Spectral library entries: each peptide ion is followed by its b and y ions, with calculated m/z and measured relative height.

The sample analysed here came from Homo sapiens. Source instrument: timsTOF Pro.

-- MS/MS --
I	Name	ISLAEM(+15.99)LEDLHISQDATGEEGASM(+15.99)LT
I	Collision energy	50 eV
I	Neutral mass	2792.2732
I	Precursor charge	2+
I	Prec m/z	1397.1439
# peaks
467.217:60.9 = y(4)
514.287:75.0 = b(5)
595.276:70.3 = y(6)
724.318:95.3 = y(7)
774.407:98.4 = b(7)
903.449:43.8 = b(8)
910.382:65.6 = y(9)
1011.430:100.0 = y(10)
1018.476:15.6 = b(9)
1082.467:73.4 = y(11)
1131.560:31.2 = b(10)
1197.494:68.8 = y(12)
1268.619:76.6 = b(11)
1381.703:65.6 = b(12)

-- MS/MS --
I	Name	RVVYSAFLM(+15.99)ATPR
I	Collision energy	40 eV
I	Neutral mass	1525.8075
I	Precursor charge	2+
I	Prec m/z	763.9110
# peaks
256.177:76.0 = b(2)
272.172:58.6 = y(2)
355.245:100.0 = b(3)
373.219:36.0 = y(3)
444.257:90.7 = y(4)
518.309:57.3 = b(4)
591.292:49.3 = y(5)
605.341:36.0 = b(5)
676.378:73.3 = b(6)
704.376:62.6 = y(6)
823.446:80.0 = b(7)
936.530:60.0 = b(8)
1009.514:89.4 = y(9)
1083.566:13.3 = b(9)
1154.603:32.0 = b(10)
1172.577:82.7 = y(10)
1255.650:13.3 = b(11)
1271.645:32.0 = y(11)

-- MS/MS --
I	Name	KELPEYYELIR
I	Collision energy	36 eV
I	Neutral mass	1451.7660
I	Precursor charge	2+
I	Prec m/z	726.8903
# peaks
258.145:40.3 = b(2)
371.229:100.0 = b(3)
401.287:63.0 = y(3)
530.330:11.0 = y(4)
597.324:27.6 = b(5)
693.393:35.9 = y(5)
856.456:19.9 = y(6)
923.451:31.5 = b(7)
985.499:6.1 = y(7)
1082.552:43.1 = y(8)
1195.636:11.6 = y(9)
1278.662:20.4 = b(10)
1324.678:30.4 = y(10)

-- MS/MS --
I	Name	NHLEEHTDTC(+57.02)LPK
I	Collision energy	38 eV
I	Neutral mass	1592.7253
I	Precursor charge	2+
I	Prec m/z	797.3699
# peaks
244.166:97.3 = y(2)
252.109:100.0 = b(2)
357.250:33.5 = y(3)
365.193:49.7 = b(3)
494.236:55.7 = b(4)
517.280:26.2 = y(4)
618.328:42.9 = y(5)
623.278:49.7 = b(5)
733.355:16.1 = y(6)
760.337:44.3 = b(6)
834.403:40.9 = y(7)
861.385:16.1 = b(7)
971.461:71.1 = y(8)
976.412:19.5 = b(8)
1077.460:7.4 = b(9)
1100.504:30.2 = y(9)
1229.547:52.3 = y(10)
1237.490:45.6 = b(10)
1350.574:29.5 = b(11)

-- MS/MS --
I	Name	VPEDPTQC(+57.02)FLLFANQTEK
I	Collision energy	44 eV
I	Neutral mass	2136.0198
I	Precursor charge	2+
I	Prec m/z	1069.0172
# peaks
276.155:29.5 = y(2)
326.171:36.4 = b(3)
377.203:38.7 = y(3)
441.198:100.0 = b(4)
505.262:15.0 = y(4)
538.251:15.0 = b(5)
619.305:19.7 = y(5)
639.298:5.8 = b(6)
690.342:34.7 = y(6)
767.357:5.8 = b(7)
837.410:30.1 = y(7)
927.388:40.5 = b(8)
950.494:15.6 = y(8)
1063.578:14.5 = y(9)
1074.456:27.2 = b(9)
1187.540:33.0 = b(10)
1210.647:6.4 = y(10)
1300.624:6.9 = b(11)
1370.677:7.5 = y(11)
1447.693:17.3 = b(12)
1632.773:5.8 = b(14)

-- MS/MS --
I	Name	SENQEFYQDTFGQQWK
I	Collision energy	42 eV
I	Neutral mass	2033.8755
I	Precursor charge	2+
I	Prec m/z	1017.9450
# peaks
217.082:38.9 = b(2)
331.125:43.2 = b(3)
333.192:24.9 = y(2)
459.183:54.6 = b(4)
461.251:5.4 = y(3)
588.226:100.0 = b(5)
589.309:10.8 = y(4)
646.331:97.9 = y(5)
735.294:69.2 = b(6)
793.399:31.9 = y(6)
894.447:45.9 = y(7)
898.358:34.1 = b(7)
1009.474:29.7 = y(8)
1026.416:16.2 = b(8)
1137.532:48.7 = y(9)
1141.443:12.4 = b(9)
1242.491:13.0 = b(10)
1300.596:17.8 = y(10)
1447.664:38.4 = y(11)
1576.707:22.7 = y(12)

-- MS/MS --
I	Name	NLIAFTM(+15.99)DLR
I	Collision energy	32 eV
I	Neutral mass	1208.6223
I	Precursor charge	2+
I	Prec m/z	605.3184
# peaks
228.134:67.5 = b(2)
288.203:56.6 = y(2)
341.218:44.6 = b(3)
403.230:55.4 = y(3)
550.265:100.0 = y(4)
651.313:49.4 = y(5)
798.381:80.7 = y(6)
807.407:42.2 = b(7)
869.419:73.5 = y(7)
982.503:96.4 = y(8)